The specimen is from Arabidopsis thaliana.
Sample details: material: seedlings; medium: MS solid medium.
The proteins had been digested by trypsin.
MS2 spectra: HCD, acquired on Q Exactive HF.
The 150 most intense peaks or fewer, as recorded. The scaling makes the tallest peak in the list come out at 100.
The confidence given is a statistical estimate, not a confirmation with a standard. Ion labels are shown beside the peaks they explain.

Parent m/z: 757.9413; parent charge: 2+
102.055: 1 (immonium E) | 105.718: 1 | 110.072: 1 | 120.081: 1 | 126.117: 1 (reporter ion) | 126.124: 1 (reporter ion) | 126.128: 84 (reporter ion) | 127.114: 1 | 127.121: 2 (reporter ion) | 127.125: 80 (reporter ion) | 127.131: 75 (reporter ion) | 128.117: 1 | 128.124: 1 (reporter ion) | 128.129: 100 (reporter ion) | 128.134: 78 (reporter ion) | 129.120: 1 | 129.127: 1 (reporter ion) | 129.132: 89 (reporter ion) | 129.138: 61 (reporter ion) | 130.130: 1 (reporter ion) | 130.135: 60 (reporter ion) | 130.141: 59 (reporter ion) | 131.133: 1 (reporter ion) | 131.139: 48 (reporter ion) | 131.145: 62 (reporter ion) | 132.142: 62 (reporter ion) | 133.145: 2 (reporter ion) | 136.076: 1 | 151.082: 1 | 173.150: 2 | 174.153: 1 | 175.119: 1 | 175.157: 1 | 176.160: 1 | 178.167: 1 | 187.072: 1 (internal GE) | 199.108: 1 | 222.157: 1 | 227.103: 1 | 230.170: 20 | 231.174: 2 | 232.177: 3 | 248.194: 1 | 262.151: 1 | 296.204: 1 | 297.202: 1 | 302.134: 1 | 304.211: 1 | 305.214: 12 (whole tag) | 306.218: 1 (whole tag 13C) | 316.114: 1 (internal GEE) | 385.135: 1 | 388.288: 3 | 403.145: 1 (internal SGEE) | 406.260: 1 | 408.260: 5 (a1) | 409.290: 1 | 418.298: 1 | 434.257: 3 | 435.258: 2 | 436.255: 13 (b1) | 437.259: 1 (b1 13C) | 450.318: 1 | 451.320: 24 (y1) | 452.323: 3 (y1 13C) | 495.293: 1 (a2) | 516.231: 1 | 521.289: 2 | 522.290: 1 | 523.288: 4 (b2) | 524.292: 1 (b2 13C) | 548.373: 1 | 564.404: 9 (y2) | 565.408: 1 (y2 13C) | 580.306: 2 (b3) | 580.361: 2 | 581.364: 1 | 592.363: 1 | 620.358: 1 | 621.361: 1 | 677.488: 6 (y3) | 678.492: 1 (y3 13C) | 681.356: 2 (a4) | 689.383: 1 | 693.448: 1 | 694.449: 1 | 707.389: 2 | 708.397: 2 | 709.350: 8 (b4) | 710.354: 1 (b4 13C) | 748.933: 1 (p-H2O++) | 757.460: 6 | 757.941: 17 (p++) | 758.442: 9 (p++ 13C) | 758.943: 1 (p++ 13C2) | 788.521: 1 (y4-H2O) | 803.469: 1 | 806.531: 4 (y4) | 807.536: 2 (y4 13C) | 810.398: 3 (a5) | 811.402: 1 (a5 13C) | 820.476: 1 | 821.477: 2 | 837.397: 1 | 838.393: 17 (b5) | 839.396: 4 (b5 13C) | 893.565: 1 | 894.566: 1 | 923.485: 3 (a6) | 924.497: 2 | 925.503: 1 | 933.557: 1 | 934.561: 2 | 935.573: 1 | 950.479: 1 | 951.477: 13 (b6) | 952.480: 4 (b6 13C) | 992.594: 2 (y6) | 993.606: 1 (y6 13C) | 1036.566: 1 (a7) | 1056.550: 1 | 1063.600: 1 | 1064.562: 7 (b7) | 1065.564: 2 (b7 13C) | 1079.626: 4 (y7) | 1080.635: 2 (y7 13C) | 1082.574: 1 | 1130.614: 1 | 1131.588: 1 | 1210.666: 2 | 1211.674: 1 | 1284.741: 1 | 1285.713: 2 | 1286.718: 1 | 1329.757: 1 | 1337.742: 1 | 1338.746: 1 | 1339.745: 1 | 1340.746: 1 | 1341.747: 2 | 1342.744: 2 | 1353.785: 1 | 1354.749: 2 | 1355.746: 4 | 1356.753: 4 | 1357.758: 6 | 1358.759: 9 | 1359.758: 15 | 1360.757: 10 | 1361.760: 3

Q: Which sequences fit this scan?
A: {"[+304.2071]-MSGEELLK[+304.2071]": 0.99}
Apparently also in the isolation window: [+304.2071]-ESVSLLEK[+304.2071] (2+, m/z 756.96): b2 at 521.29, y2 at 580.36, b3 at 620.36, y3 at 693.45, b4 at 707.39, b5 at 820.48, y5 at 893.57, b6 at 933.56